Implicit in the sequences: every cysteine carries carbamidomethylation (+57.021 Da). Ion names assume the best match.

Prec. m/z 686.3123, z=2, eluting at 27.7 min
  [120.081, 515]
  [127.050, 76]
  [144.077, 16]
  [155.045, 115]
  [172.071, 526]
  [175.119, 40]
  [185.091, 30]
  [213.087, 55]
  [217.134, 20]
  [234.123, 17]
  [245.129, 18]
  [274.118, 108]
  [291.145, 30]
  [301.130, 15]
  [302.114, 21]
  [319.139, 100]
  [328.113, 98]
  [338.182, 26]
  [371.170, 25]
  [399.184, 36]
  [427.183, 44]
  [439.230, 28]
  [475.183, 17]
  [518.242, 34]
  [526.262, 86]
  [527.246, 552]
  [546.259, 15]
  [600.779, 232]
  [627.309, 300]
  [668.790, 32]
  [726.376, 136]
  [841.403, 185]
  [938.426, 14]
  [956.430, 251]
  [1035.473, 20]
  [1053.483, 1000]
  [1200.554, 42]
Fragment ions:
175.119	y1 +R
338.182	y2 +Y
439.230	y3 +T
526.262	y4 +S
627.309	y5 +T
726.376	y6 +V
841.403	y7 +D
956.430	y8 +D
1053.483	y9 +P
527.246	y9^2
1200.554	y10 +F
600.779	y10^2
172.071	b2 +GN
319.139	b3 +F
938.426	y8-H2O
1035.473	y9-H2O
518.242	y9-H2O^2
155.045	b2-NH3
301.130	b3-H2O
302.114	b3-NH3
144.077	a2
291.145	a3
185.091	internal PD-CO
213.087	internal PD
217.134	internal FP-CO
245.129	internal FP
328.113	internal PDD
427.183	internal PDDV
475.183	internal FPDD
120.081	immonium F
Proposed peptide: GNFPDDVTSTYR
Reliability: secure, 99%
Competing matches: none close
PTMs: none
Molecular formula: C59H86N16O22
Calculated mass: 1370.6103 Da
Precursor error: -0.2 ppm
Explained intensity: 94%
Bond coverage: 10 of 11
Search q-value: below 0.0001
Organism: Nezara viridula

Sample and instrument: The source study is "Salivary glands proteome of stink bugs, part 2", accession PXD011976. Species sampled: Nezara viridula. Conditions of this sample: material: salivary glands; sex and stage: mature female; extract: soluble protein extract, trypsin digest. Cleaved with trypsin. The data come from Q Exactive Plus.